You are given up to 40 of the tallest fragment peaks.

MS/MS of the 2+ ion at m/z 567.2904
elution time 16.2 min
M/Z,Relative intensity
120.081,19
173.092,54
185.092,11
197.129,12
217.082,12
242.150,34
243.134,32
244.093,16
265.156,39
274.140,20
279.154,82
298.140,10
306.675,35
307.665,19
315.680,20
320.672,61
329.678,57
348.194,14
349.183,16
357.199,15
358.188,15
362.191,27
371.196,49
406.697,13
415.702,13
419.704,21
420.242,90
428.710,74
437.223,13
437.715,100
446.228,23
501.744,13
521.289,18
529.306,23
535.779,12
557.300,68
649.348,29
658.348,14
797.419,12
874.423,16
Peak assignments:
- 420.242: b1
- 557.300: b2
- 658.348: b3
- 874.423: b5
- 437.715: b5++
- 501.744: b6++
- 242.150: y2-H2O
- 243.134: y2-NH3
- 371.196: b4-H2O++
- 428.710: b5-H2O++
- 529.306: a2
Suggested sequence: [TMTpro]-DHTTDQL 0.95
Calculated mass: 1132.5685 Da
Precursor mass error: -2.0 ppm
Explained intensity: 42%
From protein: C-terminal-binding protein 1 (Ctbp1, Q9Z2F5)
Organism: Rattus norvegicus
Residues whose order the peaks leave open: T4-D5

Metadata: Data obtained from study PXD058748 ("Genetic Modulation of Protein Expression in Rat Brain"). This sample is of Rattus norvegicus origin. Recorded for this sample: material: whole brain. Cleavage enzyme: trypsin. Fragmentation by HCD; spectra measured on Orbitrap Fusion.